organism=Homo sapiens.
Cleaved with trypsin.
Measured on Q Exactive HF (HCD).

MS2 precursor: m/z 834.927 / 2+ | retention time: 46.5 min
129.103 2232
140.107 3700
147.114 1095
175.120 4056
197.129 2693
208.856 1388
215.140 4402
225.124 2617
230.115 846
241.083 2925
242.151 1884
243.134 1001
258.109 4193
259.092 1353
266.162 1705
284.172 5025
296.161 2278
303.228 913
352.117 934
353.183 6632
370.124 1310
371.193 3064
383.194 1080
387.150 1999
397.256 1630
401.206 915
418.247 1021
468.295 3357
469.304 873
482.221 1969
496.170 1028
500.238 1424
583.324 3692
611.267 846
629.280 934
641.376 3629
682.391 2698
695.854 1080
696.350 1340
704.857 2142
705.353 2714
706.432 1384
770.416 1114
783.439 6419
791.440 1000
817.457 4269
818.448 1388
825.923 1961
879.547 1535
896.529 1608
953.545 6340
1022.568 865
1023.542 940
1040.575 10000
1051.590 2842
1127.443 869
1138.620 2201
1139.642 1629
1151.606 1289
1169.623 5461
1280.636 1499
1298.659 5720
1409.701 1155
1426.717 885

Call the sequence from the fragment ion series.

The precursor at m/z 834.927 with charge 2+ has a neutral mass of 1667.839 Da.

y series from the C-terminal end, starting value H2O + H+ (19.018):
y1 147.114: +128.096 = K
y2 284.172: +137.058 = H
y3 397.256: +113.084 = L/I
y4 468.295: +71.039 = A
y5 583.324: +115.029 = D
y6 682.391: +99.067 = V
y7 783.439: +101.048 = T
y8 896.529: +113.090 = L/I
y9 953.545: +57.016 = G
y10 1040.575: +87.030 = S
y11 1169.623: +129.048 = E
y12 1298.659: +129.036 = E
y13 1426.717: +128.058 = Q
Mass difference, last y ion to MH+: 242.13 = maybe E + L/I, or K + N; order not shown

Stepping through the b ions from the N-terminus, beginning from a proton (1.007):
b2 243.134: +242.127 = maybe E + L/I, or K + N; order not shown
b3 371.193: +128.059 = Q
b4 500.238: +129.045 = E
b5 629.280: +129.042 = E

From these steps alone: {242.127}QEESGLTVDALHK. I and L are not distinguished.

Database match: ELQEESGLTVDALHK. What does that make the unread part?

- EL: calculated 242.127, observed 242.127
Calculated mass 1667.837 Da; observed 1667.839 Da.

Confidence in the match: firm
Matched peaks:
- y1-H2O, 129.103
- y1, 147.114
- a2, 215.140
- b2-H2O, 225.124
- internal QE-CO, 230.115
- internal EE-H2O, 241.083
- internal LQ, 242.151
- b2, 243.134
- internal QE, 258.109
- internal EE, 259.092
- y2-H2O, 266.162
- y2, 284.172
- b3-H2O, 353.183
- b3, 371.193
- internal QEE, 387.150
- y3, 397.256
- y4, 468.295
- b4-H2O, 482.221
- b4, 500.238
- y5, 583.324
- b5-H2O, 611.267
- b5, 629.280
- y6, 682.391
- y13-H2O(2+), 704.857
- y13-NH3(2+), 705.353
- y14(2+), 770.416
- y7, 783.439
- parent-H2O(2+), 825.923
- y8, 896.529
- y9, 953.545
- y10-H2O, 1022.568
- y10-NH3, 1023.542
- y10, 1040.575
- y11-H2O, 1151.606
- y11, 1169.623
- y12-H2O, 1280.636
- y12, 1298.659
- y13-NH3, 1409.701
- y13, 1426.717